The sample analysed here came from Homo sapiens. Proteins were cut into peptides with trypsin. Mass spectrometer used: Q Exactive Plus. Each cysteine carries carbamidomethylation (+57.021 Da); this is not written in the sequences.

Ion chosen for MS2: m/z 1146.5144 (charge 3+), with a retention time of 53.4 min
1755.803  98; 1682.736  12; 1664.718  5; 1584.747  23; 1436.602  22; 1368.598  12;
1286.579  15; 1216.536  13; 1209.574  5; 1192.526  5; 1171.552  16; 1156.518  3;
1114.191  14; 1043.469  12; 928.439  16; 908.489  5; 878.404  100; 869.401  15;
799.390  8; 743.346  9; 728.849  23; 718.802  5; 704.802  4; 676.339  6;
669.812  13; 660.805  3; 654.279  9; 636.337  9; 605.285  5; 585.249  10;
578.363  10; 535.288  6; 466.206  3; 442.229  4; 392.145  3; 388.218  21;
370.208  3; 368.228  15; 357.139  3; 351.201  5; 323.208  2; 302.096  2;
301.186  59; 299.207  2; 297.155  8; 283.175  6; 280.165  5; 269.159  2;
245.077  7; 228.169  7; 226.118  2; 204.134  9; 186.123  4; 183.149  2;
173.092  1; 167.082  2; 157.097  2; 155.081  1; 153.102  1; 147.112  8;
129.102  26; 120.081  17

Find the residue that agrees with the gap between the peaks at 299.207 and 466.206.
The gap amounts to 166.999; the matching residue is serine (S) with phosphorylation at residue mass 166.998.

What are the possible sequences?
VKAS[+79.9663]PITNDGEDEFVPSDGLDKDEYTFSPGK
Reliability: 0.99
Could also be: nothing close

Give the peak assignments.
  878.40 y16^2
  1755.80 y16
  301.19 y3
  129.10 y1-H2O
  728.85 y13^2
  1584.75 b15-H3PO4
  1436.60 b13
  388.22 y4
  120.08 immonium F
  928.44 y8
  1171.55 y10
  1286.58 y11
  869.40 y16-H2O^2
  368.23 b4-H3PO4
  1216.54 y22^2
  669.81 b13-H3PO4^2
  1043.47 y9
  1682.74 b15
  578.36 b6-H3PO4
  585.25 int. PSDGLD
  204.13 y2
  743.35 b14-H3PO4^2
  636.34 y6
  654.28 b12^2
  799.39 y7
  147.11 y1
  228.17 b2
  245.08 int. ED
  283.18 y3-H2O
  676.34 b6
  535.29 y5
  605.29 b12-H3PO4^2
  908.49 b9-H3PO4
  718.80 b13^2
  1192.53 b11
  1209.57 b12-H3PO4
  1664.72 b15-H2O
  186.12 y2-H2O
  357.14 int. PSDG
  392.15 int. DEF
  466.21 b4
  370.21 y4-H2O
  302.10 int. DGE
  299.21 b3
  155.08 int. PG

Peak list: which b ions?
b2, b3, b4, b6, b11, b12, b13 and b15.

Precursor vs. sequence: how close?
Referenced to the computed m/z of 1146.5151, the error is -0.6 ppm.

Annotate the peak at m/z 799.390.
At m/z 799.390 the ion is y7, which denotes the last 7 residues (YTFSPGK), charge 1+.